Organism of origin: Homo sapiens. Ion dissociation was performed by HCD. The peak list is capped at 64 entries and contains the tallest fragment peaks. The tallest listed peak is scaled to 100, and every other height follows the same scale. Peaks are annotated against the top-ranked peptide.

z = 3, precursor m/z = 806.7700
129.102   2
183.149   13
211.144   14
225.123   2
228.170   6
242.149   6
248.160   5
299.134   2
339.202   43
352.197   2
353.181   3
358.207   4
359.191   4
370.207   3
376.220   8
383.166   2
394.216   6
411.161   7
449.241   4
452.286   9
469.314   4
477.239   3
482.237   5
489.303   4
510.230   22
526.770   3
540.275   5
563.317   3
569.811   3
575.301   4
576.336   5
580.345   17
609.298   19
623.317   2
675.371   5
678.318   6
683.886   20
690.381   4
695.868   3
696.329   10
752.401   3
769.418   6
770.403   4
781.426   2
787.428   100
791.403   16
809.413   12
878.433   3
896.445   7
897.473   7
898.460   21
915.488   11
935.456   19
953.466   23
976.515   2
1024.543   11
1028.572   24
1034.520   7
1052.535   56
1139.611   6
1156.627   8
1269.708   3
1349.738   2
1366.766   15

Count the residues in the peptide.
The peptide is 23 residues long.

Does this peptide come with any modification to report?
No, none.

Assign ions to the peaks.
y2+ +TK at 248.160 | y3+ +Q at 376.220 | y4+ +I at 489.303 | y5+ +S at 576.336 | y6+ +N at 690.381 | y7+ +P at 787.428 | y7++ at 394.216 | y8+ +Q at 915.488 | y9+ +L at 1028.572 | y10+ +Q at 1156.627 | y11+ +L at 1269.708 | y12+ +P at 1366.766 | y12++ at 683.886 | b4+ at 411.161 | b5+ +V at 510.230 | b6+ +V at 609.298 | b7+ +S at 696.329 | b8+ +I at 809.413 | b9+ +S at 896.445 | b10+ +G at 953.466 | b10++ at 477.239 | b11+ +V at 1052.535 | b11++ at 526.770 | b12++ +P at 575.301 | b14++ +LQ at 695.868 | y1-H2O+ at 129.102 | y3-H2O+ at 358.207 | y3-NH3+ at 359.191 | y7-H2O+ at 769.418 | y7-NH3+ at 770.403 | y8-H2O+ at 897.473 | y8-NH3+ at 898.460 | y8-H2O++ at 449.241 | y10-NH3+ at 1139.611 | y10-H2O++ at 569.811 | y12-NH3+ at 1349.738 | y12-NH3++ at 675.371 | b7-H2O+ at 678.318 | b8-H2O+ at 791.403 | b9-H2O+ at 878.433 | b10-H2O+ at 935.456 | b11-H2O+ at 1034.520 | a4+ at 383.166 | a5+ at 482.237 | a11+ at 1024.543 | int(PL-CO) at 183.149 | int(PL) at 211.144 | int(LQ) at 242.149 | int(PNS) at 299.134 | int(PLQ) at 339.202 | int(QLQ) at 370.207 | int(PLQL) at 452.286 | int(PNSIQ) at 540.275 | int(PLQLQ) at 580.345

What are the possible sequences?
SADHVVSISGVPLQLQPNSIQTK
Reliability: almost certain, 99%

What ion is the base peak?
The annotation at m/z 787.428 is y7+, which stands for the last 7 residues (PNSIQTK), charge 1+.

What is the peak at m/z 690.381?
At m/z 690.381: y6+, corresponding to the last 6 residues (NSIQTK), charge 1+.